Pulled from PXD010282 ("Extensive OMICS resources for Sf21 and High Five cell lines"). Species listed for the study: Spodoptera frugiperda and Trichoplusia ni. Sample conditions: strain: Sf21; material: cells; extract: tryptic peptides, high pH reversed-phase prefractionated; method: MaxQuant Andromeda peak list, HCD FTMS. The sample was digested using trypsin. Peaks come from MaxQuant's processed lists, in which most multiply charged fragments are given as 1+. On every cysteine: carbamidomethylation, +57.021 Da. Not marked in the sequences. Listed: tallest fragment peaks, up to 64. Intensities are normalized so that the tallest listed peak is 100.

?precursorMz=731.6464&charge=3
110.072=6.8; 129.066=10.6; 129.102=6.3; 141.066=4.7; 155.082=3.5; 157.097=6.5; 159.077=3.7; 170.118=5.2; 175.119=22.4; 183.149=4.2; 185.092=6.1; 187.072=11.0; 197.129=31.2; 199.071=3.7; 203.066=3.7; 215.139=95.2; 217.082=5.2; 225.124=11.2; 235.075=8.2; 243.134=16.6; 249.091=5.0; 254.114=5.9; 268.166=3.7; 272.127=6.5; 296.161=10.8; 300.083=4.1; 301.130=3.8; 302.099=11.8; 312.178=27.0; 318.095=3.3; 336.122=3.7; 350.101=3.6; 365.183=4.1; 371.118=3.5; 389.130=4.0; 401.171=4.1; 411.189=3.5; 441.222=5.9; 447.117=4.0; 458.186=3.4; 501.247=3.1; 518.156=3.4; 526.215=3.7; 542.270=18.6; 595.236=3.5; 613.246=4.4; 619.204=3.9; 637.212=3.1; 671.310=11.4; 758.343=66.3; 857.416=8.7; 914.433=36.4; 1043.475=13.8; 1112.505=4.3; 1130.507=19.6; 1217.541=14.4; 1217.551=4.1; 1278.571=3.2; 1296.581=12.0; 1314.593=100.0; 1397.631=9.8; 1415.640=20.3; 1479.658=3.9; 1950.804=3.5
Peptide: EIADDSM(ox)TPSSEGVSETEHR
Certainty: 99%
Molecular formula: C86H137N25O40S
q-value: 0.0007
Neutral mass: 2191.917 Da
Order not shown by the fragments: E1-I2, A3-M7
Peaks accounted for: 175.119 -> y1 +R | 312.178 -> y2 +H | 441.222 -> y3 +E | 542.270 -> y4 +T | 671.310 -> y5 +E | 758.343 -> y6 +S | 857.416 -> y7 +V | 914.433 -> y8 +G | 1043.475 -> y9 +E | 1130.507 -> y10 +S | 1217.541 -> y11 +S | 1314.593 -> y12 +P | 1415.640 -> y13 +T | 1950.804 -> y18 | 243.134 -> b2 +EI | 1112.505 -> y10-H2O | 1296.581 -> y12-H2O | 1397.631 -> y13-H2O | 225.124 -> b2-H2O | 296.161 -> b3-H2O | 411.189 -> b4-H2O | 526.215 -> b5-H2O | 613.246 -> b6-H2O | 215.139 -> a2 | 129.102 -> internal-GV-CO | 157.097 -> internal-GV | 159.077 -> internal-AD-CO | 185.092 -> internal-PS | 187.072 -> internal-AD | 199.071 -> internal-SE-H2O | 203.066 -> internal-DS | 217.082 -> internal-SE | 235.075 -> internal-SM(ox) | 249.091 -> internal-M(ox)T | 300.083 -> internal-DDS-H2O | 302.099 -> internal-ADD | 318.095 -> internal-DDS | 336.122 -> internal-SM(ox)T | 350.101 -> internal-DSM(ox) | 389.130 -> internal-ADDS | 458.186 -> internal-PSSEG | 110.072 -> imm. H